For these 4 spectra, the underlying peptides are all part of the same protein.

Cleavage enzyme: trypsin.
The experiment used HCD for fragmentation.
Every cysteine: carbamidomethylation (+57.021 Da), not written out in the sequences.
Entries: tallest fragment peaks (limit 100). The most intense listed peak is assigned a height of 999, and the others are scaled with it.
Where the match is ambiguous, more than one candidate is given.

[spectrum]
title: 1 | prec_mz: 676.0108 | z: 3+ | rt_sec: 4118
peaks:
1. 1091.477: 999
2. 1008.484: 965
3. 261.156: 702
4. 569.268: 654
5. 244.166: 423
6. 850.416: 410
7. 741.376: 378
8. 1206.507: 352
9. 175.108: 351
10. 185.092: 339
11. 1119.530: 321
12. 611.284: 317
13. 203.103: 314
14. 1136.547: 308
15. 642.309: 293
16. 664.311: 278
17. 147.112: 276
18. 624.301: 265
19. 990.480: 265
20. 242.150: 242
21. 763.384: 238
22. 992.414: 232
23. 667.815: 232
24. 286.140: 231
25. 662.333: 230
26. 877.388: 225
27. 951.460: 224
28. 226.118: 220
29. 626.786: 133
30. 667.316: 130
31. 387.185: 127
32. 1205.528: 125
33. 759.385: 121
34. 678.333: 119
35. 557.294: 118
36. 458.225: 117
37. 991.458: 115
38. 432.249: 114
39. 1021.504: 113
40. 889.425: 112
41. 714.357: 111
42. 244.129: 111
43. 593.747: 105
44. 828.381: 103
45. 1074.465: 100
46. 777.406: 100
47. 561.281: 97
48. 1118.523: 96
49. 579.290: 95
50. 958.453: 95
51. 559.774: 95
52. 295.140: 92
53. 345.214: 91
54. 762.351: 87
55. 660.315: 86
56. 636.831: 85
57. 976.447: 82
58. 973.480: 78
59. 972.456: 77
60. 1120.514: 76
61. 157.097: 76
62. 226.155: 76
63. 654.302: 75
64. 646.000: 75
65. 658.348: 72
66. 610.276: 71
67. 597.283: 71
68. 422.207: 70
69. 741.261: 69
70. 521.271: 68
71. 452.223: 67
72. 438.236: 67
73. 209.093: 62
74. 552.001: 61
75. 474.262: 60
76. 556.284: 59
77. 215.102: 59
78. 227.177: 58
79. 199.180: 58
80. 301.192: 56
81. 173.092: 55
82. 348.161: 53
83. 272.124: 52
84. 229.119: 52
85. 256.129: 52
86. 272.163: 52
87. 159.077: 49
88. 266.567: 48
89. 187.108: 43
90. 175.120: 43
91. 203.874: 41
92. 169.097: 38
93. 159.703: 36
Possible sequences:
#1 TTTTTTAVLQGTSTTESTPK (0.99)
Peak identities: y1 = 147.112; y2 = 244.166; y3 = 345.214; y4 = 432.249; y5 = 561.281; y6 = 662.333; y7 = 763.384; y8 = 850.416; y9 = 951.460; y10 = 1008.484; y11 = 1136.547; b2 = 203.103; b7 = 678.333; b8 = 777.406; y2-H2O = 226.155; y10-H2O = 990.480; y10-NH3 = 991.458; y11-H2O = 1118.523; y11-NH3 = 1119.530; y11-H2O++ = 559.774; b2-H2O = 185.092; b3-H2O = 286.140; b4-H2O = 387.185; b7-H2O = 660.315; b8-H2O = 759.385; a2 = 175.108; internal TAV = 272.163

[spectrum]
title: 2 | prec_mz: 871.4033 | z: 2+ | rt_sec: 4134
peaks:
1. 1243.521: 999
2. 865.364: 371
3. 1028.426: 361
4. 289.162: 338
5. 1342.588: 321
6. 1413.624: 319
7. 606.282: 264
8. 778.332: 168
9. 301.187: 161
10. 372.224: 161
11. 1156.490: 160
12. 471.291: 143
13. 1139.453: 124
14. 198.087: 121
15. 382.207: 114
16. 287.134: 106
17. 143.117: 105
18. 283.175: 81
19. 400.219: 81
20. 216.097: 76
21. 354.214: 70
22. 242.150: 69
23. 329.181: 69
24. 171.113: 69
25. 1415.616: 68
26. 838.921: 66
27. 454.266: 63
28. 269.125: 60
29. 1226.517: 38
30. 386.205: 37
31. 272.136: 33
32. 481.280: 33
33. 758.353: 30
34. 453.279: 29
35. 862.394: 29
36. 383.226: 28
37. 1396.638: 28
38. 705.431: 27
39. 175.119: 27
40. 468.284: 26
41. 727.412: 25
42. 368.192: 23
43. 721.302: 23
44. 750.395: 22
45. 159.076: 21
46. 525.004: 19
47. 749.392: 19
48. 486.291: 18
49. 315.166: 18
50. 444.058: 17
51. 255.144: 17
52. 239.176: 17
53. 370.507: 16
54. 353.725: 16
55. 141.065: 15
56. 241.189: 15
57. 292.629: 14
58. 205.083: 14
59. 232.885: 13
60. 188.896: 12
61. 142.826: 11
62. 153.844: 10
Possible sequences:
#1 GTGIAVSQYSGDTTDNR (0.99)
Peak identities: y1 = 175.119; y2 = 289.162; y5 = 606.282; y7 = 778.332; y8 = 865.364; y9 = 1028.426; y10 = 1156.490; y11 = 1243.521; y12 = 1342.588; y13 = 1413.624; b2 = 159.076; b3 = 216.097; b4 = 329.181; b5 = 400.219; y2-NH3 = 272.136; y10-NH3 = 1139.453; b2-H2O = 141.065; b3-H2O = 198.087; b5-H2O = 382.207; b6-H2O = 481.280; a4 = 301.187; a5 = 372.224; p-H2O++ = 862.394; internal GI-CO = 143.117; internal GI = 171.113; internal GIA = 242.150; internal VSQ = 315.166; internal AVSQ = 386.205

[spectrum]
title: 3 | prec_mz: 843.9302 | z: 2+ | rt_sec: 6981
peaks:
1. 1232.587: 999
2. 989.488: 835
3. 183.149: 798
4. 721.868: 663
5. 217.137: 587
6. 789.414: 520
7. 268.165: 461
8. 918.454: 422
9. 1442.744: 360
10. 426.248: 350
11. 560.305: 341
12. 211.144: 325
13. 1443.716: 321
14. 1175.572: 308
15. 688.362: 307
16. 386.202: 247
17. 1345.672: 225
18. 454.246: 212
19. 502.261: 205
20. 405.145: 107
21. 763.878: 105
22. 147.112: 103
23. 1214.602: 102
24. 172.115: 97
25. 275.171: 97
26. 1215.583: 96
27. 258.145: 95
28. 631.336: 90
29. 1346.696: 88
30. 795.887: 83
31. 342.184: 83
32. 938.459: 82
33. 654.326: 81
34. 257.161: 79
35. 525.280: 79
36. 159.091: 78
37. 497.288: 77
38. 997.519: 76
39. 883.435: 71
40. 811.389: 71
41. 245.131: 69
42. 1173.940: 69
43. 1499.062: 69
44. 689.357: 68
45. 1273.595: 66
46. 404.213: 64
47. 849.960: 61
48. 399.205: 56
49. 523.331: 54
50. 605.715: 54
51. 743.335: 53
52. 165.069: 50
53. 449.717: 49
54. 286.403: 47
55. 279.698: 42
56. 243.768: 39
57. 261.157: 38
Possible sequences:
#1 MIPLGWAETGAGVEQK (0.99)
Peak identities: y1 = 147.112; y2 = 275.171; y3 = 404.213; y5 = 560.305; y6 = 631.336; y7 = 688.362; y8 = 789.414; y9 = 918.454; y10 = 989.488; y11 = 1175.572; y12 = 1232.587; y13 = 1345.672; y14++ = 721.868; b2 = 245.131; b3 = 342.184; y2-H2O = 257.161; y2-NH3 = 258.145; y3-H2O = 386.202; a2 = 217.137; internal IP-CO = 183.149; internal IP = 211.144; internal PLG = 268.165; internal PLGW = 454.246; internal PLGWA = 525.280; internal PLGWAE = 654.326; immonium W = 159.091

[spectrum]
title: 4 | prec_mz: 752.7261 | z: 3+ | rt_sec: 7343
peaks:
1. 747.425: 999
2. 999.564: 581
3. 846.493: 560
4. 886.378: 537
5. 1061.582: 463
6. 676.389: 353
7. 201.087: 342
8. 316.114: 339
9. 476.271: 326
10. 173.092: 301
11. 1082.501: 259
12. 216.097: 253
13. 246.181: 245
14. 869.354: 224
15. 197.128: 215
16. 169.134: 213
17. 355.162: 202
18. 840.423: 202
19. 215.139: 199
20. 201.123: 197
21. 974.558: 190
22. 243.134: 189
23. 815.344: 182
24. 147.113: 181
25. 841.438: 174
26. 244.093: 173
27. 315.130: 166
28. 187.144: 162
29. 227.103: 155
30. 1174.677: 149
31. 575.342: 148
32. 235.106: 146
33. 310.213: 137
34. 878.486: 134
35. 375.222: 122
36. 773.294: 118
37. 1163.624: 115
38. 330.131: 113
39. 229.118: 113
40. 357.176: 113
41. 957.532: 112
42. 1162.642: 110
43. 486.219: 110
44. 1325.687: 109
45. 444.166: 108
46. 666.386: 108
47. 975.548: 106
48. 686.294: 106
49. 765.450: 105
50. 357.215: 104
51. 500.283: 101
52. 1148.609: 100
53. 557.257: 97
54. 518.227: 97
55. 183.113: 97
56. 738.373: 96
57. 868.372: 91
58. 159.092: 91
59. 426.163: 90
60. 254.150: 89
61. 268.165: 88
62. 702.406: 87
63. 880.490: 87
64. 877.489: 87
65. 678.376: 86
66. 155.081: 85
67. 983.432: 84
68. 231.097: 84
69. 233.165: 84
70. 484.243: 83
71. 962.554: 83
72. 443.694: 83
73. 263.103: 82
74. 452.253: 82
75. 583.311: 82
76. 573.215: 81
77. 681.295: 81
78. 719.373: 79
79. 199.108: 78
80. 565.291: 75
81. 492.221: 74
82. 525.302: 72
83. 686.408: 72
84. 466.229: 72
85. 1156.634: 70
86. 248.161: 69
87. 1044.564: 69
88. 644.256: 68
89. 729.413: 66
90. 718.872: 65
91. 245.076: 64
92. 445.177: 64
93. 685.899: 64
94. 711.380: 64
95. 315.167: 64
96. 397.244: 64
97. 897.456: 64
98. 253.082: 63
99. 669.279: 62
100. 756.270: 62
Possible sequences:
#1 IENEAEEAPVLSQVATVTEVK (0.99)
Peak identities: y1 = 147.113; y2 = 246.181; y3 = 375.222; y4 = 476.271; y5 = 575.342; y6 = 676.389; y7 = 747.425; y8 = 846.493; y9 = 974.558; y10 = 1061.582; y11 = 1174.677; y13++ = 685.899; b2 = 243.134; b3 = 357.176; b4 = 486.219; b5 = 557.257; b6 = 686.294; b7 = 815.344; b8 = 886.378; b9 = 983.432; b10 = 1082.501; y3-H2O = 357.215; y7-H2O = 729.413; y9-NH3 = 957.532; y10-NH3 = 1044.564; b6-NH3 = 669.279; b8-H2O = 868.372; b8-NH3 = 869.354; a2 = 215.139; internal AT-H2O = 155.081; internal PV-CO = 169.134; internal AT = 173.092; internal LS-H2O = 183.113; internal PV = 197.128; internal LS = 201.123; internal SQ = 216.097; internal EV = 229.118; internal TE = 231.097; internal EN = 244.093; internal APV = 268.165; internal PVL = 310.213; internal NEA = 315.130; internal SQV = 315.167; internal EAE = 330.131; internal PVLS = 397.244; internal PVLSQ = 525.302
Likely co-fragmented peptide: AEDFNPEQYYPHVTLGFTK, charge 3, m/z 752.69; its peaks: b2 = 201.087; y2 = 248.161; b3 = 316.114; y4 = 452.253; y6 = 666.386; y7 = 765.450; y9 = 999.564; y11 = 1325.687

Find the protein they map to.
Porin (Bd0574, Q6MQA4, Bdellovibrio bacteriovorus).

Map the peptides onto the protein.
TTTTTTAVLQGTSTTESTPK (21-40), IENEAEEAPVLSQVATVTEVK (41-61), MIPLGWAETGAGVEQK (203-218), GTGIAVSQYSGDTTDNR (273-289).

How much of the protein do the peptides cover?
74 of 448 residues, which is 17%.